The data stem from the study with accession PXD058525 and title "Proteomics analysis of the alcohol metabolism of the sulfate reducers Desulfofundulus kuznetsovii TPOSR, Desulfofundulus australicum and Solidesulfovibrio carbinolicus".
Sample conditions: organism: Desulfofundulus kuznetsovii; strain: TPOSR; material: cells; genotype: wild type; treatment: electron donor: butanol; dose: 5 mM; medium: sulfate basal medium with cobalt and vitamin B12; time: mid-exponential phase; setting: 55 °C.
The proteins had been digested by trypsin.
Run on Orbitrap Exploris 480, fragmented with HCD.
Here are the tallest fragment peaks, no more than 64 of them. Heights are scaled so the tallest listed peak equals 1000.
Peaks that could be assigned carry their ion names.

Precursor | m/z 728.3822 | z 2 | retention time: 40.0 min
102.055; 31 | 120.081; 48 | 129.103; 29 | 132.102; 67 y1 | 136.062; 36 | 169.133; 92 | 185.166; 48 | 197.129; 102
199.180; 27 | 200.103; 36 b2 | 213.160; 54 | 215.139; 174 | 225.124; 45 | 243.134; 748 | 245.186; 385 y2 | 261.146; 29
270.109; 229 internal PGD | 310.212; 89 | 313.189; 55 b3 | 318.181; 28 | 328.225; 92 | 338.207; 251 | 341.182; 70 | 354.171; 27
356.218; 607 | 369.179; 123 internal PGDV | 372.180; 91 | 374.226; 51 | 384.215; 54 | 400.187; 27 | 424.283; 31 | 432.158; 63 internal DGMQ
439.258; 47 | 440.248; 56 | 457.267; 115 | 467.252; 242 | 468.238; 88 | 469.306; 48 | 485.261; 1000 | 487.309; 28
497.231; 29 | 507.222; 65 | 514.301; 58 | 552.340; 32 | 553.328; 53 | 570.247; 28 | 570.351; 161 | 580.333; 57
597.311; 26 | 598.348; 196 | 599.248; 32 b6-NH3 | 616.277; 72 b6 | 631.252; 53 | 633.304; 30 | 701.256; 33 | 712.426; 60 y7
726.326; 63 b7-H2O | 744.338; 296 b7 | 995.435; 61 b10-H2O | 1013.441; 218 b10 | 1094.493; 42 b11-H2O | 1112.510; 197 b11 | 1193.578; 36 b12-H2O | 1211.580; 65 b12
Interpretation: QAIDGMQPGDVVLL (99%)
Calculated mass: 1454.7439 Da | Backbone bonds with an ion: 8 of 13 | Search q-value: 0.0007 | Protein: Phosphoglycerate kinase (pgk, A0A1M6C497) | Residues: 101-114 | Observed mass: 1454.750 Da | Termini: one end was not made by the enzyme | Residues whose order the peaks leave open: Q1-A2, D4-M6, P8-D10